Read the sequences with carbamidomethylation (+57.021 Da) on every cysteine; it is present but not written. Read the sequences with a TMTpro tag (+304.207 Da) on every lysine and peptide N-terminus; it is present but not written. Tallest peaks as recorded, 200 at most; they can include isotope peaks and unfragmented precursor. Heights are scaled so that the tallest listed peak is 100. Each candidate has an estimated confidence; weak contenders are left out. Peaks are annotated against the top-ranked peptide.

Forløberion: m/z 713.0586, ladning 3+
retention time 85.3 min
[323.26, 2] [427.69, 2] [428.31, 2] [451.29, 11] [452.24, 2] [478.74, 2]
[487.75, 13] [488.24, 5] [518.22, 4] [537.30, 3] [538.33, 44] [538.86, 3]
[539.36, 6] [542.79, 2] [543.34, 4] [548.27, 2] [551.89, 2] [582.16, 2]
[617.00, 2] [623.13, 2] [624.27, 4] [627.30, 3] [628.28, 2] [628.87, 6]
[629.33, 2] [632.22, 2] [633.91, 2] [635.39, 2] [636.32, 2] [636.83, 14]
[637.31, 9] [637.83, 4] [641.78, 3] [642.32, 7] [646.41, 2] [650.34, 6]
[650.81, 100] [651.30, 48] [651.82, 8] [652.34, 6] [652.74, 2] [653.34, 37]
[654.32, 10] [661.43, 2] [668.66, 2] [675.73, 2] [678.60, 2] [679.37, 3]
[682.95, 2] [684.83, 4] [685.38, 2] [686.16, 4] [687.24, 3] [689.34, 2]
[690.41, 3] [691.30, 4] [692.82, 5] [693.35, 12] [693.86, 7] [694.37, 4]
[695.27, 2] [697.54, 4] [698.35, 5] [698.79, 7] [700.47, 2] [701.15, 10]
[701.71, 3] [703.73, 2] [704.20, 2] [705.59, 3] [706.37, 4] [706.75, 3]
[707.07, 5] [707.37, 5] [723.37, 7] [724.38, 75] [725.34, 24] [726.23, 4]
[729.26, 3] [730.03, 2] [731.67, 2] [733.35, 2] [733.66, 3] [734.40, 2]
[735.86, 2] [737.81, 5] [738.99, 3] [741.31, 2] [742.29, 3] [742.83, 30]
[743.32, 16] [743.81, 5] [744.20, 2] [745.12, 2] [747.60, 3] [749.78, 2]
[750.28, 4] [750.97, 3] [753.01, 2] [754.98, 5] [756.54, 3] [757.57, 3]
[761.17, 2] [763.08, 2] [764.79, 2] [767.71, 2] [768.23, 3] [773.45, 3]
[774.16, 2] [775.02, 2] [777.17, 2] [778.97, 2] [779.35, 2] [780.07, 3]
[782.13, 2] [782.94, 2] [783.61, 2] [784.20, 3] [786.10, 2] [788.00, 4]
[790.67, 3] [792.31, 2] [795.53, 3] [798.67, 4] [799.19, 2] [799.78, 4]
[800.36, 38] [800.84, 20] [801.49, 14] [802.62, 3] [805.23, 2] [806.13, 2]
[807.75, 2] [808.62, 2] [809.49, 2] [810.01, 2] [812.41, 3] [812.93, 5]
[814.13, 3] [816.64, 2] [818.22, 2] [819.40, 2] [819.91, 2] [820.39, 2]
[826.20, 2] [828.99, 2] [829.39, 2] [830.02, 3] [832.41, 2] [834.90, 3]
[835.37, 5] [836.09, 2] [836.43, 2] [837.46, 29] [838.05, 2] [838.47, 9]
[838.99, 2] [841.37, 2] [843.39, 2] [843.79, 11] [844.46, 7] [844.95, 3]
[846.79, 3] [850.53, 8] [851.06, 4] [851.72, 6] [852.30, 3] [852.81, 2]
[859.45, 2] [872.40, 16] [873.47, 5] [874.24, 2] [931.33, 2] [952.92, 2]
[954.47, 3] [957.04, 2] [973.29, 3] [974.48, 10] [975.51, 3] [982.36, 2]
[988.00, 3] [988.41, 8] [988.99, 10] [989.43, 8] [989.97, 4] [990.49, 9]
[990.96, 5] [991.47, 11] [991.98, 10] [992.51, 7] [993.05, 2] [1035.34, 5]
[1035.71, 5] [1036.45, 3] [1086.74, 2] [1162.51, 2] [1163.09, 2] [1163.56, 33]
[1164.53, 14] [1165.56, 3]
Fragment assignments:
451.29	y1
487.75	y6++
538.33	y2
650.81	b8++
653.34	y3
654.32	y3 isotope
724.38	y4
742.83	b10++
800.36	b11++
837.46	y5
843.79	b12++ or y12++
872.40	b5
873.47	b5 isotope
974.48	y6
975.51	y6 isotope
1163.56	b7
1164.53	b7 isotope
Best candidate: FATTFYQHLADSK (0.99)
Monoisotopic mass: 2136.1501 Da
Precursor error: +1.8 ppm
Backbone bonds with an ion: 7 of 12
Order not shown by the fragments: F1-F5, Y6-Q7

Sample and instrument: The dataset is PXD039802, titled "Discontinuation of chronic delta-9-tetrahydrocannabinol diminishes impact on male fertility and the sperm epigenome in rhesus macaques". Sample source (organism): Macaca mulatta. Conditions of this sample: run type: fraction series; material: seminal fluid; mixed conditions: pre-THC, moderate THC, heavy THC and post-discontinuation samples plus pooled reference. Enzyme used for proteolysis: trypsin. For these measurements the instrument was Orbitrap Fusion. Fragment masses are of low resolution, good to about 0.5 m/z.